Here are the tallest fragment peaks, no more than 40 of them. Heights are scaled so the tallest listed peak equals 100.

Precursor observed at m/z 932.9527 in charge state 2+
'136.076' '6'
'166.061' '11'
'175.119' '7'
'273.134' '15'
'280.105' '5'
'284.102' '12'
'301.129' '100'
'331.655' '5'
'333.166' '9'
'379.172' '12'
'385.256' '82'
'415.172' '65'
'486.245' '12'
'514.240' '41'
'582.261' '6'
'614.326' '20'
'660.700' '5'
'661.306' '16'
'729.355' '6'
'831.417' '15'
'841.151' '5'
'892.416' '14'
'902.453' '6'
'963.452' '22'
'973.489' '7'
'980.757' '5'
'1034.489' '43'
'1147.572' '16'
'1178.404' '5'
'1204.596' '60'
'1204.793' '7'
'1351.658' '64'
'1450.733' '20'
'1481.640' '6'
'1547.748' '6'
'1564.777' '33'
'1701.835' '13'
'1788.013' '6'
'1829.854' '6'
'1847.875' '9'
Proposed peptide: YHNVFGIAAYDNDPLR
Probability: 99%
Competing matches: none
PTMs: none | Elemental formula: C85H121N23O25 | Calculated mass: 1863.8904 Da | Stretches of unproven order: N12-D13, P14-L15
Peak annotations: 136.076 imm(Y), 175.119 y1, 273.134 a2, 301.129 b2, 385.256 y3, 415.172 b3, 486.245 a4, 514.240 b4, 614.326 y5, 661.306 b5, 729.355 y6, 831.417 b7, 892.416 y7, 902.453 b8, 963.452 y8, 973.489 b9, 1034.489 y9, 1147.572 y10, 1204.596 y11, 1351.658 y12, 1450.733 y13, 1547.748 y14-NH3, 1564.777 y14, 1701.835 y15

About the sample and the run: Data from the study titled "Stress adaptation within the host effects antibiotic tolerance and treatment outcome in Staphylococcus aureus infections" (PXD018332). Derived from Staphylococcus aureus. The study asks how host-mediated stress (acidic pH, neutrophils, murine abscesses) and antibiotic treatment promote antibiotic-tolerant persisters in Staphylococcus aureus. Proteomics of insoluble protein fractions was used to link protein aggregation with dormancy and regrowth. Conditions of this sample: extract: insoluble protein fraction, trypsin digest. The digestion used trypsin. Data acquired on Q Exactive.